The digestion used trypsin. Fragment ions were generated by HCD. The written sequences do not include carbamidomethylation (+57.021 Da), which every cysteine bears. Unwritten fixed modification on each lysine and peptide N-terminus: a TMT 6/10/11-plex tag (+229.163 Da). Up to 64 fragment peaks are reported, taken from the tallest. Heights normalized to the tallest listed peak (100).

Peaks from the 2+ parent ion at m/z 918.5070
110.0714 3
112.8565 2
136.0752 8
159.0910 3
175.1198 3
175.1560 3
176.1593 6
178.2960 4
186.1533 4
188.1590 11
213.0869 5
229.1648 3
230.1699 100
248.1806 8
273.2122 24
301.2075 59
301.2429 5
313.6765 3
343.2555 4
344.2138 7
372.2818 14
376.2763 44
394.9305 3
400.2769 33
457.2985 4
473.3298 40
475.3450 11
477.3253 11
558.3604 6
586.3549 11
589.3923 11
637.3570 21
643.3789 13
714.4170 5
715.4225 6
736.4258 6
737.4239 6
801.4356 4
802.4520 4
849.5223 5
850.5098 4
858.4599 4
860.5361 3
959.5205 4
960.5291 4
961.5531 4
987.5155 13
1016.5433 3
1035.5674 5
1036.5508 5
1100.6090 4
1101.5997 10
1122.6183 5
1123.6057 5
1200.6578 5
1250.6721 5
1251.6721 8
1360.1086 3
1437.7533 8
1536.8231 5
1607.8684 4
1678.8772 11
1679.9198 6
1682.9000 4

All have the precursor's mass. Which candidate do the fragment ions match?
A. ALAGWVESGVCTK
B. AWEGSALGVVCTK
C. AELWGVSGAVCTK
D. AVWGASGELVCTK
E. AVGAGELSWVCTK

Choice D, AVWGASGELVCTK. Matches (b and y ions) = 6 for A, 6 for B, 6 for C, 17 for D and 10 for E.

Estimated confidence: 0.99
Matched peaks: 376.2763 is y1, 477.3253 is y2, 637.3570 is y3, 736.4258 is y4, 849.5223 is y5, 1035.5674 is y7, 1122.6183 is y8, 1250.6721 is y10, 301.2075 is b1, 400.2769 is b2, 586.3549 is b3, 643.3789 is b4, 714.4170 is b5, 801.4356 is b6, 858.4599 is b7, 987.5155 is b8, 1100.6090 is b9, 960.5291 is y6-H2O, 273.2122 is a1, 372.2818 is a2, 558.3604 is a3, 959.5205 is a8, 159.0910 is Imm-W, 230.1699 is intact tag